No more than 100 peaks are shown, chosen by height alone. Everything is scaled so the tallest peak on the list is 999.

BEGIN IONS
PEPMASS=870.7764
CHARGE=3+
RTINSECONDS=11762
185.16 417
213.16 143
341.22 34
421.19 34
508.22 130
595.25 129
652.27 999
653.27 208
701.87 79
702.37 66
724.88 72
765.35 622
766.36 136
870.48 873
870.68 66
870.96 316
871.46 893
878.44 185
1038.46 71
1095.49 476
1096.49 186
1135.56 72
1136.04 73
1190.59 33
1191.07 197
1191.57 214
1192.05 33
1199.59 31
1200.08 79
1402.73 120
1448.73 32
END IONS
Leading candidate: IVQNLNLHLNAGDIGC[Carbamidomethyl]LLGSSGC[Carbamidomethyl]GK 90%
PTMs: carbamidomethylation on C16 and carbamidomethylation on C23 | Formula: C109H184N34O36S2 | Mass error: +0.8 ppm | Matched intensity: 65% | Source protein: ABC transporter, ATP-binding protein (PP_1078, Q88NX5) | Residues: 21-45 | Taxon: Pseudomonas putida | Neutral mass: 2609.307 Da
Assigned peaks: 185.16 a2, 213.16 b2, 341.22 b3, 421.19 y4, 508.22 y5, 595.25 y6, 652.27 y7, 653.27 y7 M+1, 701.87 b13^2+, 765.35 y8, 766.36 y8 M+1, 878.44 y9, 1038.46 y10, 1095.49 y11, 1096.49 y11 M+1, 1135.56 y22^2+, 1190.59 y23-H2O^2+, 1191.07 y23-NH3^2+, 1191.57 y23-NH3^2+ M+1, 1199.59 y23^2+, 1200.08 y23^2+ M+1, 1402.73 b13

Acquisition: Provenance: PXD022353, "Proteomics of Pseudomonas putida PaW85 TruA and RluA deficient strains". Sampled organism(s): Pseudomonas putida KT2440. Sample conditions: strain: PaW85 (KT2440 isogenic); material: whole cells; genotype: truA deletion; medium: M9 glucose + casamino acids; time: mid-log phase. Cleavage enzyme: trypsin. These spectra were measured on LTQ Orbitrap XL.